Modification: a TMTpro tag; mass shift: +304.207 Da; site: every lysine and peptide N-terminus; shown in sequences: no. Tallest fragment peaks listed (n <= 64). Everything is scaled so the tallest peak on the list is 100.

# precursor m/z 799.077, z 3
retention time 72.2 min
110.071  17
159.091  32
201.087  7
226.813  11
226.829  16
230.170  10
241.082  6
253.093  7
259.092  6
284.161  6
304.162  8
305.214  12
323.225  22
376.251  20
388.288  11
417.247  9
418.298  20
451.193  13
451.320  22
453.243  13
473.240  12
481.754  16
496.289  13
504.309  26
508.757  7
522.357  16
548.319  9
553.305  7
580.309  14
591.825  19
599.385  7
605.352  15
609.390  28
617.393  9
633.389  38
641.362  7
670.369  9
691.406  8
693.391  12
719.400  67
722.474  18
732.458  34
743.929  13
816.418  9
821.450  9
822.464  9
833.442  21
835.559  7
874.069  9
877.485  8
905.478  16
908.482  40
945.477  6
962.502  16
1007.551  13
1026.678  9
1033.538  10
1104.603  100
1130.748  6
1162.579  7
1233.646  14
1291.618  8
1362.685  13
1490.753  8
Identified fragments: y2 (304.16), y3 (417.25), y4 (580.31), y5 (693.39), y6 (821.45), y7 (908.48), y8 (1007.55), y9 (1104.60), y10 (1233.65), y11 (1362.69), y13 (1490.75), b1 (376.25), b2 (504.31), b3 (605.35), b4 (719.40), b5 (905.48), b6 (962.50), b7 (1033.54), b8 (1162.58), b9 (1291.62), b6-NH3 (945.48), a4 (691.41), a5 (877.49), int(AE) (201.09), int(EE-H2O) (241.08), int(EE) (259.09), int(PVS) (284.16), imm. W (159.09), whole tag (305.21)
Ranking:
* AQTNWGAEEPVSQLYIER - confident
Elemental formula: C100[13C]7H164N26[15N]2O34
Matched intensity: 51%
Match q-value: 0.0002
Residues whose order the peaks leave open: E17-R18

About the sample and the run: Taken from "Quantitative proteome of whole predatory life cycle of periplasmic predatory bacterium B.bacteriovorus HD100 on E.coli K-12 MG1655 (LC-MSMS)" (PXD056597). The analysed material came from Bdellovibrio bacteriovorus HD100. Conditions of this sample: strain: HD100 and K-12 MG1655; material: cell pellet; genotype: wild type; medium: Ca/HEPES buffer. Proteolytic enzyme: trypsin. Measured on Orbitrap Fusion Lumos.